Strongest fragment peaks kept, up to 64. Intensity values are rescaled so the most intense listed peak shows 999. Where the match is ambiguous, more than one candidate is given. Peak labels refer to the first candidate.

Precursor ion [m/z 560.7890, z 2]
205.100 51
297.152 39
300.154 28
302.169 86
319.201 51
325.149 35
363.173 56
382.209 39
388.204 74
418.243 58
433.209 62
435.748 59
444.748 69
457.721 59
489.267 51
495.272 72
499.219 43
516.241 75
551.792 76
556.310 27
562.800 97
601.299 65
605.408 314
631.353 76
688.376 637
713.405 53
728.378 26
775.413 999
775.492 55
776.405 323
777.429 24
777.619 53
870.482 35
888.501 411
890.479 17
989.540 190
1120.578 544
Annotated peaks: 418.243: y3 +DKR | 631.353: y6 +AAA | 688.376: y7 +G | 775.413: y8 +S | 388.204: y8++ | 888.501: y9 +L | 444.748: y9++ | 989.540: y10 +T | 495.272: y10++ | 433.209: b4 | 870.482: y9-H2O | 435.748: y9-H2O++ | 205.100: a2 | 551.792: prec-H2O++ | 1120.578: prec | 302.169: int. TLS
Hits:
1) MTLSGAAADKR | 0.99
Modifications: none
Theoretical neutral mass: 1119.5706 Da
Bonds covered: 6 of 10
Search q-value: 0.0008
Cleavage: one end was not made by the enzyme
Order taken from the database: D9-R11

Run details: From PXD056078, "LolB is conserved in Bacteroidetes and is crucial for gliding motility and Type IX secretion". The sample under study is from Flavobacterium johnsoniae. Protein cleavage by trypsin. Spectra were acquired on timsTOF Pro.